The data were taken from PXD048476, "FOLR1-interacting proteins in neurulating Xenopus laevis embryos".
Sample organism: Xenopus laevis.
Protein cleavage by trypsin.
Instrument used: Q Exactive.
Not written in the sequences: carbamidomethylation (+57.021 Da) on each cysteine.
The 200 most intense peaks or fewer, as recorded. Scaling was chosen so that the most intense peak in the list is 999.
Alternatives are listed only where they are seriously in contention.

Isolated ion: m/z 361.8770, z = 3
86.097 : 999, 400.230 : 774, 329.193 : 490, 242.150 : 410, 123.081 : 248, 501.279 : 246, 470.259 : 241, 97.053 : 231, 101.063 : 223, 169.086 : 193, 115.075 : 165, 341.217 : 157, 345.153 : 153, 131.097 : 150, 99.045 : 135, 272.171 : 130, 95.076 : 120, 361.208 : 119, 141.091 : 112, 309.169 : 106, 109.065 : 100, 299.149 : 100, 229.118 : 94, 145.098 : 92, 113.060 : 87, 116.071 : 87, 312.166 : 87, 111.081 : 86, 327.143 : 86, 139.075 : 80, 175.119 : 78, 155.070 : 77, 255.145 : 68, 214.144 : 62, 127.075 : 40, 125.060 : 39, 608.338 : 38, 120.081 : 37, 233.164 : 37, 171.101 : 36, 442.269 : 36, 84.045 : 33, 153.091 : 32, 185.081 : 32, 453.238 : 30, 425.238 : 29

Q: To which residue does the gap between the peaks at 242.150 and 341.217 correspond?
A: Taking the difference yields 99.067, in agreement with valine (V), residue mass 99.068.

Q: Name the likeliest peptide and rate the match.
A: LQVEITAGPR
Estimated probability: 99%

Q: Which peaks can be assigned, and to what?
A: immonium E-H2O at 84.05, immonium L/I at 86.10, y1+ at 175.12, int. VE at 229.12, b2+ at 242.15, y2-NH3+ at 255.15, y2+ at 272.17, y3-NH3+ at 312.17, y3+ at 329.19, b3+ at 341.22, y4+ at 400.23, a4+ at 442.27, b4-NH3+ at 453.24, b4+ at 470.26, y5+ at 501.28

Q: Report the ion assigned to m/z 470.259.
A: You are looking at b4+ at m/z 470.259, which corresponds to the first 4 residues (LQVE), charge 1+.